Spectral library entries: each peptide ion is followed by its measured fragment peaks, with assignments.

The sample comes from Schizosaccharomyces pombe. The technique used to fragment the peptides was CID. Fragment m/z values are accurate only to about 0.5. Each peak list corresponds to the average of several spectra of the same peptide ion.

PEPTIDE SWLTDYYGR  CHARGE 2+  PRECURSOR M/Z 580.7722
183.1	2	?
187.1	7	?
229.1	3	?
232.0	3	y2
244.3	5	?
246.2	15	a2
270.2	3	?
274.1	53	b2
300.0	2	?
301.2	4	?
302.3	3	?
387.2	11	b3
395.3	11	y3
407.3	9	?
408.3	2	?
435.1	5	?
444.1	3	?
470.3	4	b4-18
488.2	10	b4
520.4	2	?
523.4	2	?
528.4	3	?
537.2	2	y8^2+
539.7	2	?
541.3	3	y4-17
545.0	13	?
545.9	6	?
548.1	3	?
553.9	3	?
558.1	10	y4
603.3	4	b5
633.4	5	?
655.6	2	?
673.3	30	y5
674.3	6	y5 13C
688.7	2	?
727.4	2	?
735.5	2	?
736.3	9	?
737.4	4	?
742.4	2	?
746.5	3	?
748.0	5	?
756.3	2	y6-18
760.1	2	?
766.3	4	b6
774.3	87	y6
775.3	22	y6 13C
784.3	4	?
819.4	5	?
820.4	2	?
821.4	2	?
842.5	2	?
869.4	15	y7-18
870.4	6	?
887.4	100	y7
888.4	26	y7 13C
894.2	2	?
899.1	4	?
911.3	2	b7-18
912.3	2	?
929.3	5	b7
930.4	2	b7 13C
932.5	6	?
How sure: confident, 99%

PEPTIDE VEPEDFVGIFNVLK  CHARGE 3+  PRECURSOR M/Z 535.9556
221.1	5	?
229.1	6	b2
260.2	4	y2
279.2	5	?
281.0	100	?
298.7	17	?
358.9	5	?
367.5	5	?
386.2	4	?
395.9	16	y7^2+
401.3	5	?
403.1	12	?
404.3	4	?
408.9	18	b7^2+
415.4	10	?
437.2	3	?
437.6	4	?
445.2	9	y8^2+
455.3	4	?
473.3	8	y4
474.5	6	?
479.8	5	?
489.0	19	?
490.8	4	?
491.5	4	?
493.9	12	b9^2+
494.8	3	?
496.1	4	?
499.3	10	?
500.5	5	?
503.1	62	?
516.4	18	?
517.3	27	?
518.4	32	?
519.1	74	y9^2+
520.8	4	?
524.7	6	?
527.1	8	?
545.6	9	?
567.3	4	?
588.2	5	?
602.3	15	y5-18
620.4	40	y5
621.4	11	y5 13C
629.4	7	?
644.8	4	?
673.9	22	b12^2+
689.6	33	y12^2+
690.5	9	?
717.3	39	b6
718.3	12	b6 13C
729.4	8	?
730.2	24	?
731.1	9	?
733.4	6	y6
758.5	4	?
776.5	10	?
790.4	50	y7
791.5	9	y7 13C
816.4	21	b7
817.4	8	b7 13C
873.3	22	b8
874.5	6	?
986.4	5	b9
How sure: confident, 99%